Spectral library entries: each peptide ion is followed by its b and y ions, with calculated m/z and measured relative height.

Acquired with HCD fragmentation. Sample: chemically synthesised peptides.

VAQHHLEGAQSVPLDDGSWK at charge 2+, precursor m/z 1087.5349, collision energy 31
147.11 = 22 "y1+"
299.17 = 22 "b3+"
333.19 = 99 "y2+"
420.22 = 55 "y3+"
436.23 = 187 "b4+"
477.25 = 362 "y4+"
573.29 = 252 "b5+"
592.27 = 252 "y5+"
686.37 = 209 "b6+"
707.30 = 121 "y6+"
815.42 = 209 "b7+"
820.38 = 22 "y7+"
869.92 = 88 "y16++"
872.44 = 66 "b8+"
917.44 = 999 "y8+"
921.44 = 22 "b18++"
938.45 = 132 "y17++"
943.47 = 132 "b9+"
1002.48 = 22 "y18++"
1016.50 = 66 "y9+"
1038.00 = 22 "y19++"
1071.53 = 154 "b10+"
1103.54 = 77 "y10+"
1158.57 = 77 "b11+"
1231.60 = 22 "y11+"
1257.63 = 285 "b12+"
1302.63 = 22 "y12+"
1359.65 = 88 "y13+"
1488.70 = 66 "y14+"
1582.80 = 55 "b15+"
1601.78 = 22 "y15+"
1738.84 = 22 "y16+"

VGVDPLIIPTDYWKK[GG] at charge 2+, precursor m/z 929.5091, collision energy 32
157.10 = 60 "b2+"
256.17 = 50 "b3+"
261.16 = 10 "y1+"
371.19 = 200 "b4+"
389.25 = 200 "y2+"
468.25 = 40 "b5+"
526.26 = 30 "y7++"
575.33 = 120 "y3+"
581.33 = 120 "b6+"
694.41 = 140 "b7+"
738.39 = 120 "y4+"
744.42 = 10 "y11++"
807.50 = 60 "b8+"
853.42 = 50 "y5+"
954.47 = 40 "y6+"
1051.52 = 999 "y7+"
1164.60 = 430 "y8+"
1277.69 = 130 "y9+"
1390.77 = 30 "y10+"
1487.83 = 110 "y11+"
1602.85 = 20 "y12+"

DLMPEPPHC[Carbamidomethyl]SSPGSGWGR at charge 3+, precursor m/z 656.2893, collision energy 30
229.12 = 190 "b2+"
358.68 = 20 "y7++"
360.16 = 20 "b3+"
594.25 = 110 "y11++"
619.29 = 20 "y6+"
642.78 = 70 "y12++"
691.31 = 999 "y13++"
716.35 = 60 "y7+"
746.81 = 50 "b14++"
755.83 = 10 "y14++"
803.38 = 20 "y8+"
804.35 = 180 "y15++"
869.87 = 50 "y16++"
890.41 = 40 "y9+"
1050.44 = 60 "y10+"
1187.50 = 20 "y11+"
1284.55 = 30 "y12+"
1381.61 = 20 "y13+"

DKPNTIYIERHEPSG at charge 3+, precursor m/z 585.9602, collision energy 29
163.07 = 30 "y2+"
244.13 = 120 "b2+"
260.12 = 270 "y3+"
341.67 = 10 "y6++"
389.17 = 20 "y4+"
544.26 = 30 "y9++"
556.27 = 30 "b5+"
600.80 = 20 "y10++"
651.33 = 50 "y11++"
669.36 = 20 "b6+"
682.33 = 30 "y6+"
684.36 = 30 "b11++"
708.35 = 70 "y12++"
748.88 = 180 "b12++"
756.88 = 999 "y13++"
811.37 = 50 "y7+"
832.42 = 20 "b7+"
924.45 = 50 "y8+"
1087.52 = 100 "y9+"
1200.60 = 20 "y10+"
1301.65 = 10 "y11+"

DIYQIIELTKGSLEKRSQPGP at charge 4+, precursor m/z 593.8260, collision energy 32
116.07 = 310 "y1+"
173.09 = 80 "y2+"
229.12 = 500 "b2+"
270.14 = 350 "y3+"
385.22 = 90 "y7++"
392.18 = 60 "b3+"
428.57 = 20 "y12+++"
449.74 = 20 "y8++"
499.95 = 40 "y14+++"
506.28 = 20 "y9++"
520.24 = 50 "b4+"
542.97 = 70 "y15+++"
549.80 = 20 "y10++"
578.31 = 120 "y11++"
580.66 = 280 "y16+++"
618.35 = 370 "y17+++"
633.32 = 20 "b5+"
641.34 = 60 "y6+"
642.36 = 140 "y12++"
661.04 = 90 "y18+++"
692.88 = 270 "y13++"
715.40 = 350 "y19+++"
749.42 = 320 "y14++"
769.43 = 80 "y7+"
813.94 = 829 "y15++"
870.49 = 999 "y16++"
898.47 = 50 "y8+"
927.03 = 889 "y17++"
991.06 = 70 "y18++"
1098.59 = 20 "y10+"
1155.61 = 80 "y11+"
1283.71 = 20 "y12+"

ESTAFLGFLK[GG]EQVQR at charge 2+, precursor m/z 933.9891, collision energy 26
175.12 = 90 "y1+"
303.18 = 130 "y2+"
389.17 = 80 "b4+"
402.25 = 60 "y3+"
530.30 = 120 "y4+"
536.24 = 130 "b5+"
649.32 = 150 "b6+"
659.35 = 190 "y5+"
666.38 = 80 "y10++"
706.34 = 60 "b7+"
739.91 = 180 "y11++"
775.43 = 120 "y12++"
825.95 = 70 "y13++"
853.41 = 110 "b8+"
901.48 = 420 "y6+"
966.49 = 100 "b9+"
1014.57 = 330 "y7+"
1161.64 = 320 "y8+"
1208.63 = 70 "b10+"
1218.66 = 999 "y9+"
1331.74 = 400 "y10+"
1478.81 = 120 "y11+"

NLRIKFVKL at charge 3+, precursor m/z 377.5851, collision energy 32
132.10 = 749 "y1+"
260.20 = 999 "y2+"
359.27 = 290 "y3+"
384.24 = 320 "b3+"
386.75 = 240 "b6++"
436.28 = 230 "b7++"
452.31 = 210 "y7++"
625.41 = 360 "b5+"
772.48 = 180 "b6+"
871.55 = 240 "b7+"

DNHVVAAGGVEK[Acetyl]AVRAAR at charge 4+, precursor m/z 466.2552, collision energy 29
175.12 = 60 "y1+"
286.68 = 30 "y5++"
317.19 = 10 "y3+"
318.66 = 10 "b6++"
322.20 = 40 "y6++"
347.88 = 70 "y9+++"
367.14 = 450 "b3+"
407.26 = 180 "y7++"
466.20 = 220 "b4+"
466.27 = 130 "y14+++"
471.78 = 709 "y8++"
521.31 = 160 "y9++"
549.82 = 320 "y10++"
565.27 = 170 "b5+"
578.33 = 999 "y11++"
613.85 = 270 "y12++"
636.31 = 200 "b6+"
649.37 = 140 "y13++"
707.35 = 40 "b7+"
764.37 = 10 "b8+"
821.39 = 50 "b9+"

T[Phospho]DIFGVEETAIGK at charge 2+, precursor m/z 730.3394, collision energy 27
147.11 = 40 "y1+"
204.13 = 160 "y2+"
297.05 = 30 "b2+"
317.22 = 70 "y3+"
388.26 = 50 "y4+"
410.13 = 210 "b3+"
489.30 = 50 "y5+"
525.78 = 70 "y10++"
582.32 = 30 "y11++"
618.35 = 70 "y6+"
747.39 = 300 "y7+"
846.46 = 120 "y8+"
903.48 = 649 "y9+"
1050.55 = 999 "y10+"
1163.63 = 40 "y11+"
1278.66 = 60 "y12+"

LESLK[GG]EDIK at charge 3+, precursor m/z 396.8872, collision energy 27
147.11 = 400 "y1+"
243.13 = 440 "b2+"
260.20 = 999 "y2+"
330.17 = 120 "b3+"
373.71 = 50 "y5++"
375.22 = 150 "y3+"
430.25 = 80 "y6++"
473.76 = 120 "y7++"
504.27 = 490 "y4+"
746.40 = 430 "y5+"
859.49 = 60 "y6+"
929.46 = 20 "b7+"
946.52 = 10 "y7+"

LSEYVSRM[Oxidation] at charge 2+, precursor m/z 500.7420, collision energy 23
166.05 = 210 "y1+"
201.12 = 580 "b2+"
254.63 = 32 "y4++"
322.15 = 97 "y2+"
330.17 = 193 "b3+"
336.16 = 32 "y5++"
400.68 = 145 "y6++"
409.19 = 725 "y3+"
418.22 = 16 "b7++"
444.20 = 129 "y7++"
493.23 = 210 "b4+"
508.25 = 693 "y4+"
592.30 = 129 "b5+"
671.32 = 935 "y5+"
679.33 = 16 "b6+"
800.36 = 999 "y6+"
835.43 = 177 "b7+"
887.39 = 693 "y7+"

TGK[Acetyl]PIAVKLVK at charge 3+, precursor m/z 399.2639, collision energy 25
147.11 = 100 "y1+"
159.08 = 100 "b2+"
244.18 = 20 "y4++"
246.18 = 30 "y2+"
293.72 = 40 "y5++"
305.68 = 10 "b6++"
329.18 = 220 "b3+"
329.24 = 40 "y6++"
359.27 = 60 "y3+"
385.78 = 20 "y7++"
426.23 = 30 "b4+"
434.30 = 999 "y8++"
475.81 = 30 "b9++"
487.36 = 90 "y4+"
519.36 = 370 "y9++"
539.32 = 50 "b5+"
547.87 = 300 "y10++"
586.43 = 90 "y5+"
610.36 = 40 "b6+"
657.47 = 200 "y6+"
709.42 = 20 "b7+"
770.55 = 40 "y7+"
867.60 = 230 "y8+"

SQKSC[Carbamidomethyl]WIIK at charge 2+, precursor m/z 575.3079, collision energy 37
147.11 = 999 "y1+"
216.10 = 659 "b2+"
260.20 = 699 "y2+"
344.19 = 60 "b3+"
373.28 = 200 "y3+"
389.17 = 60 "b6++"
431.22 = 110 "b4+"
467.76 = 140 "y7++"
559.36 = 170 "y4+"
591.26 = 110 "b5+"
719.39 = 170 "y5+"
777.33 = 270 "b6+"
806.42 = 729 "y6+"
890.42 = 120 "b7+"
934.52 = 519 "y7+"
1003.50 = 10 "b8+"